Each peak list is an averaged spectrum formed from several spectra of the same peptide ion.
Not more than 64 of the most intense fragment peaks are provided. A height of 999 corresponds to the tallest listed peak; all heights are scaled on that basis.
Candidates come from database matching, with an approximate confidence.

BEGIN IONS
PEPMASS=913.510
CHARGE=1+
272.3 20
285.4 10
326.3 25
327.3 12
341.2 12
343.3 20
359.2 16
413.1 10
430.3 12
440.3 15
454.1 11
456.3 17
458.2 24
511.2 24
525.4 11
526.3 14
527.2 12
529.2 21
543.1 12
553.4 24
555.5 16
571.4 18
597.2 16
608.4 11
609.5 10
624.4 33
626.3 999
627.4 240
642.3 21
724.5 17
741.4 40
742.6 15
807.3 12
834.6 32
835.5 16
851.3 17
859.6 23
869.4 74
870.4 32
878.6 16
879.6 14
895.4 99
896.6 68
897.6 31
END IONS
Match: ATDAVIAPR - 99%
Modified residues: none | Molecular formula: C39H68N12O13 | Bonds covered: 2 of 8 | Species: Escherichia coli | Order not shown by the fragments: A1-T2, A4-R9
Fragment assignments:
553.4: b6-H2O+
624.4: b7-H2O+
626.3: y6+
627.4: y6+ isotope
741.4: y7+
742.6: y7+ isotope
895.4: prec-H2O+

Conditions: Sample from Escherichia coli. The data were collected using CID fragmentation. Fragments were measured at unit resolution, so match them within 0.5 m/z.